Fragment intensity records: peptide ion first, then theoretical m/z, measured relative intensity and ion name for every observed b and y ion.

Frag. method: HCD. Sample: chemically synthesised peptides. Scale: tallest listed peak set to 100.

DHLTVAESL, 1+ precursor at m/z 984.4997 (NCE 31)
253.093 100 = b2; 366.177 80 = b3; 467.225 52 = b4; 566.293 17 = b5; 619.330 11 = y6; 637.330 30 = b6
766.373 23 = b7; 853.405 8 = b8

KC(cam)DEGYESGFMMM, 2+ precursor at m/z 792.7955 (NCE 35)
150.058 60 = y1; 281.099 100 = y2; 289.133 6 = b2; 404.160 11 = b3; 412.139 7 = y3; 441.669 5 = b7²⁺
513.695 7 = b9²⁺; 533.202 8 = b4; 587.229 4 = b10²⁺; 590.224 10 = b5; 753.287 19 = b6; 882.330 16 = b7
969.362 6 = b8; 1026.383 45 = b9; 1173.452 54 = b10; 1304.492 21 = b11

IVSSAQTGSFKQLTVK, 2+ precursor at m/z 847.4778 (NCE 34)
147.113 58 = y1; 213.160 100 = b2; 246.181 31 = y2; 300.192 22 = b3; 347.229 40 = y3; 458.261 14 = b5
460.313 29 = y4; 588.372 23 = y5; 618.851 17 = y11²⁺; 654.370 18 = y12²⁺; 697.886 21 = y13²⁺; 716.466 30 = y6
741.402 63 = y14²⁺; 790.936 21 = y15²⁺; 950.567 18 = y8; 1007.588 82 = y9; 1108.636 97 = y10; 1236.695 36 = y11
1307.732 17 = y12; 1394.764 20 = y13; 1481.796 49 = y14

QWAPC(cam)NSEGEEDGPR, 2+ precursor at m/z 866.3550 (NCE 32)
175.119 3 = y1; 272.172 2 = y2; 315.145 31 = b2; 329.193 69 = y3; 386.182 41 = b3; 444.220 7 = y4
483.235 1 = b4; 573.263 7 = y5; 625.241 4 = y11²⁺; 673.768 72 = y12²⁺; 702.305 2 = y6; 709.286 14 = y13²⁺
759.327 22 = y7; 888.369 9 = y8; 975.401 16 = y9; 1089.444 20 = y10; 1249.475 13 = y11; 1346.528 100 = y12
1417.565 28 = y13

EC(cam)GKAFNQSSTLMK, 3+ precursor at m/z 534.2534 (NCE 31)
147.113 44 = y1; 246.646 2 = y4²⁺; 278.153 46 = y2; 290.081 9 = b2; 391.237 18 = y3; 397.707 2 = y7²⁺
404.176 3 = b7²⁺; 454.729 2 = y8²⁺; 492.285 27 = y4; 511.722 2 = b9²⁺; 546.234 2 = b5; 579.317 70 = y5
627.829 8 = y11²⁺; 656.340 47 = y12²⁺; 666.349 100 = y6; 693.302 7 = b6; 736.355 17 = y13²⁺; 794.408 25 = y7
807.345 6 = b7; 908.451 10 = y8; 1055.519 6 = y9; 1126.556 10 = y10

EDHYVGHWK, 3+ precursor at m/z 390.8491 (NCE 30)
147.113 49 = y1; 235.629 47 = y3²⁺; 264.140 23 = y4²⁺; 313.674 6 = y5²⁺; 333.192 100 = y2; 382.136 31 = b3
395.206 5 = y6²⁺; 419.678 5 = b7²⁺; 463.735 19 = y7²⁺; 470.251 28 = y3; 512.717 21 = b8²⁺; 521.249 6 = y8²⁺
527.273 78 = y4; 701.289 5 = b6; 789.404 21 = y6

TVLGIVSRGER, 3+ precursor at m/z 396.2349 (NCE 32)
175.119 15 = y1; 201.123 12 = b2; 259.146 1 = y4²⁺; 302.662 1 = y5²⁺; 304.162 1 = y2; 314.207 1 = b3
352.196 3 = y6²⁺; 361.183 3 = y3; 408.738 4 = y7²⁺; 437.249 34 = y8²⁺; 493.791 100 = y9²⁺; 517.284 1 = y4
543.325 6 = y10²⁺; 604.316 1 = y5; 703.385 2 = y6; 873.490 1 = y8; 883.536 1 = b9

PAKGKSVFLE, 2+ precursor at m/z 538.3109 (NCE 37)
148.060 100 = y1; 169.097 66 = b2; 241.658 3 = b5²⁺; 261.145 97 = y2; 297.192 33 = b3; 334.708 16 = b7²⁺
354.214 22 = b4; 408.242 61 = b8²⁺; 454.266 11 = y8²⁺; 464.784 28 = b9²⁺; 482.309 30 = b5; 489.785 7 = y9²⁺
569.341 18 = b6; 668.409 51 = b7; 722.408 6 = y6; 779.430 34 = y7; 815.477 69 = b8; 907.525 55 = y8
928.561 14 = b9; 978.562 37 = y9

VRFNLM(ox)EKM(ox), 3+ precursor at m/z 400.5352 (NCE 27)
166.053 11 = y1; 212.099 1 = y3²⁺; 256.177 8 = b2; 259.148 5 = b4²⁺; 285.617 4 = y4²⁺; 294.148 12 = y2
315.690 3 = b5²⁺; 342.159 10 = y5²⁺; 389.207 1 = b6²⁺; 403.245 6 = b3; 423.191 26 = y3; 517.288 100 = b4
550.765 5 = y8²⁺; 570.226 35 = y4; 630.372 32 = b5; 683.310 3 = y5; 777.408 1 = b6; 797.353 1 = y6
906.450 1 = b7

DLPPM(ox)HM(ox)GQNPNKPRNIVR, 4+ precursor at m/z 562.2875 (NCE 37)
175.119 37 = y1; 229.118 20 = b2; 354.163 4 = b6²⁺; 365.224 18 = y9³⁺; 377.738 11 = y6²⁺; 441.785 8 = y7²⁺
498.807 10 = y8²⁺; 547.333 100 = y9²⁺; 559.630 24 = y14³⁺; 604.355 57 = y10²⁺; 608.642 10 = y15³⁺; 640.993 26 = y16³⁺
668.384 12 = y11²⁺; 673.344 28 = y17³⁺; 696.895 59 = y12²⁺; 770.412 22 = y13²⁺; 838.942 21 = y14²⁺

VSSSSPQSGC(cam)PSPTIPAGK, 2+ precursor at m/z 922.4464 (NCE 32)
147.113 1 = y1; 187.108 3 = b2; 204.134 10 = y2; 274.140 1 = b3; 275.171 5 = y3; 361.172 1 = b4
372.224 100 = y4; 434.250 1 = y9²⁺; 448.204 1 = b5; 485.308 4 = y5; 514.266 1 = y10²⁺; 545.257 1 = b6
586.356 1 = y6; 650.322 1 = y13²⁺; 673.315 1 = b7; 683.409 10 = y7; 698.848 20 = y14²⁺; 742.364 2 = y15²⁺
760.347 1 = b8; 770.441 1 = y8; 817.369 1 = b9; 867.493 14 = y9; 872.912 1 = y18²⁺; 977.399 3 = b10
1027.524 3 = y10; 1084.546 6 = y11; 1161.484 1 = b12; 1171.578 8 = y12; 1299.636 1 = y13; 1359.584 1 = b14
1396.689 13 = y14; 1472.669 1 = b15; 1483.721 1 = y15; 1570.753 1 = y16; 1640.758 1 = b17; 1657.785 1 = y17
1744.817 1 = y18

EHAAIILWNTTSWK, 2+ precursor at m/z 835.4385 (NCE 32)
147.113 13 = y1; 267.109 100 = b2; 333.192 14 = y2; 338.146 68 = b3; 409.183 48 = b4; 420.224 17 = y3
521.272 13 = y4; 522.267 38 = b5; 622.320 17 = y5; 635.351 21 = b6; 736.362 27 = y6; 748.435 10 = b7
922.442 44 = y7; 934.515 8 = b8; 1035.526 50 = y8; 1048.557 6 = b9; 1148.610 53 = y9; 1149.605 14 = b10
1261.694 22 = y10; 1332.731 22 = y11; 1403.768 35 = y12